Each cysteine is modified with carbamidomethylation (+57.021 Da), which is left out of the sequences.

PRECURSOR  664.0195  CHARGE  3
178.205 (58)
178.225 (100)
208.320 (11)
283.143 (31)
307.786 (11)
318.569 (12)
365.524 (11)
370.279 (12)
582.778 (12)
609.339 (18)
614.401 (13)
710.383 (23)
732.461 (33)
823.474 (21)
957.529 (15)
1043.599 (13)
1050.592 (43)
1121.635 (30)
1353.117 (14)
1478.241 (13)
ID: FYAYNPLAGGLLTGK[GG]YK
P(correct): 0.85
Mods: a diglycine remnant of ubiquitin on K15 | Molecular formula: C95H140N22O25 | Theoretical neutral mass: 1989.0360 Da | Matched intensity: 33% | Cleavages seen: 5 of 16 | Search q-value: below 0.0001 | Measured neutral mass: 1989.037 Da | Stretches of unproven order: F1-L7, G9-L11, G14-K17
Peak identities: y9 1050.592, a2 283.143, y10 1121.635, y5 710.383, y6 823.474, y4 609.339

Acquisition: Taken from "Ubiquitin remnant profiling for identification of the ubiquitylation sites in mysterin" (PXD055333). The material is from Homo sapiens. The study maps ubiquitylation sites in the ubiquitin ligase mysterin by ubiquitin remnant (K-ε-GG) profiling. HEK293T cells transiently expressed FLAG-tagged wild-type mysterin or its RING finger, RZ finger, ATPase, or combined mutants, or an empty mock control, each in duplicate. Experimental condition: strain: HEK293T; material: cells; genotype: mysterin ATPase mutant (K2426A/K2775A) overexpression; extract: K-ε-GG ubiquitin remnant peptide enrichment. For digestion, trypsin was used. Run on Orbitrap Fusion Lumos, fragmented with HCD.